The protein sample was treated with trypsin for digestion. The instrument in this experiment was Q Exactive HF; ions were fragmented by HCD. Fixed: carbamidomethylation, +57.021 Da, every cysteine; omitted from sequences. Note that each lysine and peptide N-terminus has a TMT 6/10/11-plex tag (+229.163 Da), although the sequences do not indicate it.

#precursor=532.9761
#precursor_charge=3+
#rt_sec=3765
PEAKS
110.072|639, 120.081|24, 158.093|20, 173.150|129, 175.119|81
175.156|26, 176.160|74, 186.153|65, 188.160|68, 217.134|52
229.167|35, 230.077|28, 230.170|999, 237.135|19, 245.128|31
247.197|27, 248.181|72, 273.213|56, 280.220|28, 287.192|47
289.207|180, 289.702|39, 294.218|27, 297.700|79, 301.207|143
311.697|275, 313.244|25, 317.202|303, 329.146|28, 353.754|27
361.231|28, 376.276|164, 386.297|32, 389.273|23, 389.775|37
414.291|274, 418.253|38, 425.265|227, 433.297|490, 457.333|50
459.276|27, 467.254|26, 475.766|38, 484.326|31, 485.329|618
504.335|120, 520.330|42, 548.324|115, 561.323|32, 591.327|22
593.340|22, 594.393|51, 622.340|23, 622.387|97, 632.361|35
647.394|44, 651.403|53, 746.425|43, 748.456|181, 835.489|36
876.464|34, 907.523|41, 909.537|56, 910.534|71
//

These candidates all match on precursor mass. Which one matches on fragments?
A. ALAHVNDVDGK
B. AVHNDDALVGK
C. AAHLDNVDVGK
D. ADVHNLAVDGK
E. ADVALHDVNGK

Option A, ALAHVNDVDGK.

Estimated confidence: firm
Peak identities: 110.072 (imm. H); 230.077 (internal-ND); 230.170 (cleaved tag); 237.135 (internal-HV); 273.213 (a(1)); 301.207 (b(1)); 311.697 (b(4)^2); 329.146 (internal-VND); 361.231 (b(5)^2); 376.276 (y(1)); 386.297 (a(2)); 414.291 (b(2)); 418.253 (b(6)^2); 433.297 (y(2)); 457.333 (a(3)); 467.254 (b(7)-17^2); 475.766 (b(7)^2); 485.329 (b(3)); 548.324 (y(3)); 594.393 (a(4)); 622.387 (b(4)); 647.394 (y(4)); 876.464 (y(6))